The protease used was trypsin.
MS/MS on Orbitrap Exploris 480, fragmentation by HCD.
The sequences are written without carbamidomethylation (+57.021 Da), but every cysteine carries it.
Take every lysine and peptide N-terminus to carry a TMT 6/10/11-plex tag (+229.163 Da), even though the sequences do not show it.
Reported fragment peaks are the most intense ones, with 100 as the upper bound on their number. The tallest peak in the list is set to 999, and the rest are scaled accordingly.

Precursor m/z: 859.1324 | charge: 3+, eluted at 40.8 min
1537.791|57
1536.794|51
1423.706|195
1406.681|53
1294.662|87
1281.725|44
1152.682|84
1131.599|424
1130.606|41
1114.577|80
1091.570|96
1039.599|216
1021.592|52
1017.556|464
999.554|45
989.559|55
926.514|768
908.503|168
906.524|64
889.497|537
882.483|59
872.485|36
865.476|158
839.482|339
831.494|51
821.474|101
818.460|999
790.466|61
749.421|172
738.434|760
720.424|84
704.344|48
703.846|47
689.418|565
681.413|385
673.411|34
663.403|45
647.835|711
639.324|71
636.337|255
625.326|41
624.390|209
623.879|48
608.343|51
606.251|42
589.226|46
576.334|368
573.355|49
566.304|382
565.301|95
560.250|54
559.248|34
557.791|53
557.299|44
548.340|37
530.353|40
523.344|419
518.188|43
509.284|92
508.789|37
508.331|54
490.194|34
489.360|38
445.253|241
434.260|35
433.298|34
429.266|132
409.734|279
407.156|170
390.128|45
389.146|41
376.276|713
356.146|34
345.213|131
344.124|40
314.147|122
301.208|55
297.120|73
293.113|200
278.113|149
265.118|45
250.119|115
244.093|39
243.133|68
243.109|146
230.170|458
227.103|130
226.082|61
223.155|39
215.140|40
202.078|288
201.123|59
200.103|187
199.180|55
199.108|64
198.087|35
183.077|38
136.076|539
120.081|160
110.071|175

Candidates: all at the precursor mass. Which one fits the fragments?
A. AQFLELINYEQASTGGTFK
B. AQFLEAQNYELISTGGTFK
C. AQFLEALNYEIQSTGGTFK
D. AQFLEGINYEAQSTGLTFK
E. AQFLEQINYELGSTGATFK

Candidate B, AQFLEAQNYELISTGGTFK.

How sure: 0.99
Fragment assignments: {"120.081": "imm F", "136.076": "imm Y", "200.103": "AQ internal", "201.123": "IS internal", "215.140": "LE-CO internal", "230.170": "whole tag", "243.109": "QN internal", "243.133": "LE internal", "250.119": "NY-CO internal", "265.118": "YE-CO internal", "278.113": "NY internal", "293.113": "YE internal", "301.208": "b1", "314.147": "AQN internal", "376.276": "y1", "389.146": "NYE-H2O internal", "407.156": "NYE internal", "429.266": "b2", "523.344": "y2", "548.340": "a3", "576.334": "b3", "624.390": "y3", "663.403": "y4-H2O", "681.413": "y4", "689.418": "b4", "720.424": "y5-H2O", "738.434": "y5", "790.466": "a5", "818.460": "b5", "821.474": "y6-H2O", "839.482": "y6", "889.497": "b6", "908.503": "y7-H2O", "926.514": "y7", "989.559": "a7", "999.554": "b7-H2O", "1017.556": "b7", "1021.592": "y8-H2O", "1039.599": "y8", "1114.577": "b8-NH3", "1131.599": "b8", "1152.682": "y9", "1281.725": "y10", "1294.662": "b9", "1406.681": "b10-NH3", "1423.706": "b10", "1536.794": "b11", "1537.791": "b11 iso1"}